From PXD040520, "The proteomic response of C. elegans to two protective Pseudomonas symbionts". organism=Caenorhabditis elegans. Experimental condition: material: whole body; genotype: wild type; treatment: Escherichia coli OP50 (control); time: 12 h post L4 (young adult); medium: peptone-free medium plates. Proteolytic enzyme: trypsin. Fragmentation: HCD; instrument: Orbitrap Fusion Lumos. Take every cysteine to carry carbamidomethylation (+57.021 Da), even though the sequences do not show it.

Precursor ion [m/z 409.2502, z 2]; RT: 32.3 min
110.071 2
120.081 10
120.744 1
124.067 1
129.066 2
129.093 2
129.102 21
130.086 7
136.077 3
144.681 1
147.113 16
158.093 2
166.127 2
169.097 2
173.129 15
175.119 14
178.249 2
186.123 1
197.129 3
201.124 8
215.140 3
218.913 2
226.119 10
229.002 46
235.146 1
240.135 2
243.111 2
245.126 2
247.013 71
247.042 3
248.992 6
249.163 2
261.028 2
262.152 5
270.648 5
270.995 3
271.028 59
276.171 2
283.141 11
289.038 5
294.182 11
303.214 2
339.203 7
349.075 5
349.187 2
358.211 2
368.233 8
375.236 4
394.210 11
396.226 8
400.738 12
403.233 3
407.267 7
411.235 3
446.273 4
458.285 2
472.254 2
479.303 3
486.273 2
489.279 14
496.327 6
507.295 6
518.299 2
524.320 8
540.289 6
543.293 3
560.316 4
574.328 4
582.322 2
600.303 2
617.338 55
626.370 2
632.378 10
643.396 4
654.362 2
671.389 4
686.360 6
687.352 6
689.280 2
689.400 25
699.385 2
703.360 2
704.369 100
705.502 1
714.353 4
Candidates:
* KGPQIFK, probability 98%
Chemical formula: C39H64N10O9
Calculated mass: 816.4858 Da
Precursor error: +0.1 ppm
Backbone bonds with an ion: 5 of 6
Protein match: Proteasome subunit pbs-5 (pbs-5, Q9XUV0)
Location: 178-184
Taxon: Caenorhabditis elegans
Precursor neutral mass: 816.486 Da
Stretches of unproven order: P3-Q4
Identified fragments: {"F immonium": 120.081, "y1-H2O": 129.102, "y1-NH3": 130.086, "y1": 147.113, "b2-NH3": 169.097, "b2": 186.123, "y2-H2O": 276.171, "y2": 294.182, "b4-NH3": 394.210, "p-NH3++": 400.738, "y3": 407.267, "b4": 411.235, "a5": 496.327, "b5-NH3": 507.295, "y4-NH3": 518.299, "b5": 524.320, "y5": 632.378, "a6": 643.396, "b6-NH3": 654.362, "b6": 671.389, "y6": 689.400}